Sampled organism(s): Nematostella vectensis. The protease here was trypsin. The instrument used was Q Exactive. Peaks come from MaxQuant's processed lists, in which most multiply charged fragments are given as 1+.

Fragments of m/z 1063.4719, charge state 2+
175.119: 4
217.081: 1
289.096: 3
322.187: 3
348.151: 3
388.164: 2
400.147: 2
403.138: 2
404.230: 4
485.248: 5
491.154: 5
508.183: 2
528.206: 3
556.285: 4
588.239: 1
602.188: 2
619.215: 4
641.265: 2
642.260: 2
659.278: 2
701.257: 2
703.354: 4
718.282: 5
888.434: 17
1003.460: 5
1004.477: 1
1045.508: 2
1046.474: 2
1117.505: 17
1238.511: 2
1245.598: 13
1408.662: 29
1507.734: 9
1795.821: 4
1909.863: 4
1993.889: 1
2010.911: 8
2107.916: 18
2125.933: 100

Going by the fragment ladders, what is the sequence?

The precursor has m/z 1063.4719 and charge 2+, which gives a neutral mass of 2124.929 Da.

y ladder, starting at 19.018 for water plus a proton, read from the C-terminus:
y1 175.119: +156.101 = R
y2 322.187: +147.068 = F
y3 485.248: +163.061 = Y
y4 556.285: +71.037 = A
y5 703.354: +147.069 = F
y7 888.434: +185.080 = a gap (could be A + N, or G + Q, in either order)
y8 1003.460: +115.026 = D
y9 1117.505: +114.045 = N
y10 1245.598: +128.093 = K
y11 1408.662: +163.064 = Y
y12 1507.734: +99.072 = V
y14 1795.821: +288.087 = a gap (could be C(+57.02) + Q, in either order)
y15 1909.863: +114.042 = N
y16 2010.911: +101.048 = T
MH+ exceeds the last y ion by 115.03, corresponding to D

From a start of one proton (1.007), the b ions read from the N-terminal end:
b2 217.081: +216.074 = a gap (could be D + T, or E + S, in either order)
b4 491.154: +274.073 = a gap (could be C(+57.02) + N, in either order)
b5 619.215: +128.061 = Q
b6 718.282: +99.067 = V
b(n) 1238.511: +520.229 = a gap, not read here

Across the two ladders, b 491.154 to the complement of y 1795.821: 160.03 = C(+57.02)

Together the steps give DTNC[Carbamidomethyl]QVYKND(185.080 Da)FAYFR, with each open stretch written as its mass.

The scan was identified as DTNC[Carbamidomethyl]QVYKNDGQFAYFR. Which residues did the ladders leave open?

- GQ: calculated 185.080, observed 185.080
The whole peptide comes to 2124.932 Da, against 2124.929 measured.

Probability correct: 0.99
What each peak is:
2125.93 p
1408.66 y11
888.43 y7
1117.51 y9
1245.60 y10
1507.73 y12
2010.91 y16
718.28 b6
1003.46 y8
485.25 y3
491.15 b4
175.12 y1
619.22 b5
1909.86 y15
703.35 y5
1795.82 y14
556.29 y4
322.19 y2
289.10 internal-C[Carbamidomethyl]Q
1238.51 b10
403.14 internal-NC[Carbamidomethyl]Q
701.26 b6-NH3
388.16 internal-C[Carbamidomethyl]QV
602.19 b5-NH3
217.08 b2
1993.89 y16-NH3